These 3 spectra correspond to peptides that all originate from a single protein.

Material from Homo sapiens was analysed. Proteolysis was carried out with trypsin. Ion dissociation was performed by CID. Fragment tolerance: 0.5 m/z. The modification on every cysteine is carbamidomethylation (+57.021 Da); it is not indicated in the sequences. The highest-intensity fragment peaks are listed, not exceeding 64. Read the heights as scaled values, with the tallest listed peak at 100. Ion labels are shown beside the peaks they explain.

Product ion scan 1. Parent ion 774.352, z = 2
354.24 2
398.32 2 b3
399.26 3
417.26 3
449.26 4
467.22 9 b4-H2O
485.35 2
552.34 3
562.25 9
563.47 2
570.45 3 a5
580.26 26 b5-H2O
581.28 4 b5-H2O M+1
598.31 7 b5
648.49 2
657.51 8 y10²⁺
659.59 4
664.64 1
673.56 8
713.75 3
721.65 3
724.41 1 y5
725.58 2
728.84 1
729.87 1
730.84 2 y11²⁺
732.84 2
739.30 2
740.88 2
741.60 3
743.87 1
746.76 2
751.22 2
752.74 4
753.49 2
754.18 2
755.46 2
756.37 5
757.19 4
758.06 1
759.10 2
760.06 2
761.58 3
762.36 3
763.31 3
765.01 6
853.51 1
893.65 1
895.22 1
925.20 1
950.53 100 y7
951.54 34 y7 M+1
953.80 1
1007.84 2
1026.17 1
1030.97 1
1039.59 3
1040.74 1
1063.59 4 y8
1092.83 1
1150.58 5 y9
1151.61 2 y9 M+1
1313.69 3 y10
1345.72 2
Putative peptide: SFYSIPEFDEWK [0.99]

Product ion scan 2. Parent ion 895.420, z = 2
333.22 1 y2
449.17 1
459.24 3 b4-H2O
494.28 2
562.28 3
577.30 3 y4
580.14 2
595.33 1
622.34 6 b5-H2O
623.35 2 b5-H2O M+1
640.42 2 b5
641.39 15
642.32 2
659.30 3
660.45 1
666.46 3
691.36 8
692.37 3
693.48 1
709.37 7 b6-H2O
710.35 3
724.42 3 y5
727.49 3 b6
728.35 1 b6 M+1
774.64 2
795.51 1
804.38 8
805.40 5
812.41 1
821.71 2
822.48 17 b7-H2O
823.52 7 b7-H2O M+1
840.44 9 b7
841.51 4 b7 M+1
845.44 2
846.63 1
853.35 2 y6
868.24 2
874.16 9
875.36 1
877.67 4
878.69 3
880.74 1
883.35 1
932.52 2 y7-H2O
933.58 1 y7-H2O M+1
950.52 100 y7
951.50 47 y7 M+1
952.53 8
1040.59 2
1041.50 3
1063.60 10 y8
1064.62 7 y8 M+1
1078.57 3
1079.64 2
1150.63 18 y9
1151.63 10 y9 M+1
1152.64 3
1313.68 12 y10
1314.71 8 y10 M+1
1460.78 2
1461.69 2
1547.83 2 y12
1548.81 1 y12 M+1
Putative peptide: ELSFYSIPEFDEWK [0.99]

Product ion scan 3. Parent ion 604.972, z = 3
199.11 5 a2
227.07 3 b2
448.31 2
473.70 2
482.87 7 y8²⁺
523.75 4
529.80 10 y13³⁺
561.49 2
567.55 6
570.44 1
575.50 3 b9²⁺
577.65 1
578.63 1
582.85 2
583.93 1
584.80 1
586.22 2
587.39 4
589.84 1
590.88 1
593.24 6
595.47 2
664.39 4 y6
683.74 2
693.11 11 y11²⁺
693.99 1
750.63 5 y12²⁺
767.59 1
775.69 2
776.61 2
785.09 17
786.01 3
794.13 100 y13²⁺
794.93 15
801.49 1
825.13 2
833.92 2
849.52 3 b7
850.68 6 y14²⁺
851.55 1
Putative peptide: LISDYKEYHTDTTVK [0.99]

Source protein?
DNA topoisomerase 2-beta (TOP2B, Q02880).